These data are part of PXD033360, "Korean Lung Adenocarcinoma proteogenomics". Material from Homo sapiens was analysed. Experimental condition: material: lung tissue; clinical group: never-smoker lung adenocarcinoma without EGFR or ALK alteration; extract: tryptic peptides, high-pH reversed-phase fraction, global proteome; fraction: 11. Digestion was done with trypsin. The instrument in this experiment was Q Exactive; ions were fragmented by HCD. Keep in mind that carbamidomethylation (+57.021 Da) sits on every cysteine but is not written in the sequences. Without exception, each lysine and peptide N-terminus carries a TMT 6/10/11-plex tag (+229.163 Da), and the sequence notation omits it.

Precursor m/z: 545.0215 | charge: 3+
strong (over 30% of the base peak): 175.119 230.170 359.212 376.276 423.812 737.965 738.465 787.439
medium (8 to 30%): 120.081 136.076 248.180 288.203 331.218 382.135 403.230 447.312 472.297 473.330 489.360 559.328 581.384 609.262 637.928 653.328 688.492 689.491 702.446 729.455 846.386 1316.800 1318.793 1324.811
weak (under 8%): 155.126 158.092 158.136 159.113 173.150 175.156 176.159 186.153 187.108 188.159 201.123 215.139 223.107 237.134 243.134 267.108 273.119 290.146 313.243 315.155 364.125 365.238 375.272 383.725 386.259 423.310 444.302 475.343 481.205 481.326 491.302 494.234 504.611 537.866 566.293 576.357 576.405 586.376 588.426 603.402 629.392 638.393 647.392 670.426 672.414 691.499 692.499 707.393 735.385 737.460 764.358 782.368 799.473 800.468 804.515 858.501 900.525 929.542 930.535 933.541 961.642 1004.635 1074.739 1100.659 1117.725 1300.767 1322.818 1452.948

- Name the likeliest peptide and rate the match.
  #1 EISLDLKK (confidence 0.99)

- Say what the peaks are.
  230.170 intact tag; 376.276 y1; 423.812 y3²⁺; 787.439 b5; 359.212 b1; 331.218 a1; 472.297 b2; 581.384 y6²⁺; 637.928 y7²⁺; 559.328 b3; 672.414 b4; 900.525 b6; 444.302 a2; 537.866 y5²⁺; 481.326 y4²⁺; 961.642 y4; 629.392 b7²⁺; 586.376 internal-DLK

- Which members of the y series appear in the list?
  y1, y3, y4, y5, y6 and y7.

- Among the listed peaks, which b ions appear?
  b1, b2, b3, b4, b5, b6 and b7.